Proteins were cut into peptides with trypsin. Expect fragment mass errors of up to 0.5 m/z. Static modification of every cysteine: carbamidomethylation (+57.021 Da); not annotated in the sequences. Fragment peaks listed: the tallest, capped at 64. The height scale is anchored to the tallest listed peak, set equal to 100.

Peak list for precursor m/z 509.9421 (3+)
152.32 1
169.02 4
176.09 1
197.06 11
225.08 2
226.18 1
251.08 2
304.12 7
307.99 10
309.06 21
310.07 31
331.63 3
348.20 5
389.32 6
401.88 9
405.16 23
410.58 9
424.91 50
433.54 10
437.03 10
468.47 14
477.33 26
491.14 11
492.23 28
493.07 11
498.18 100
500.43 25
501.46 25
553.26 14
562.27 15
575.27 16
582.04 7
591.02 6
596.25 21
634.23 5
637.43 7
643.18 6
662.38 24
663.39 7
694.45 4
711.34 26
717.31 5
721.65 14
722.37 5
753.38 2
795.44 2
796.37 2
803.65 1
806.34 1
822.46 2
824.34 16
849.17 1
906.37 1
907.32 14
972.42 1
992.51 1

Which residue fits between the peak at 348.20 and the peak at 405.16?
Gap of 56.96 observed, consistent with residue mass 57.02 for glycine (G).

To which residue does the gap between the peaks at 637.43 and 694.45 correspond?
A gap of 57.02 fits glycine (G), residue mass 57.02.

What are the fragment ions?
- y3 +SNK, 348.20
- y4 +G, 405.16
- y6 +GL, 575.27
- y7 +S, 662.38
- y7 2+, 331.63
- y13 2+, 596.25
- b6, 637.43
- b7 +G, 694.45
- b8 +T, 795.44
- b9 2+ +A, 433.54
- b10 2+ +S, 477.33
- b12 2+ +GL, 562.27
- b13 2+ +G, 591.02
- b14 2+ +S, 634.23
- b8-H2O 2+, 389.32
- b10-H2O 2+, 468.47
- b12-H2O 2+, 553.26
- a2, 197.06
- a3, 310.07
- b9-H2O 2+ or b4, 424.91
- y7 isotope, 663.39

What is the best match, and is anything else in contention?
1. SHLSLVGTASGLGSNK - confident, 99%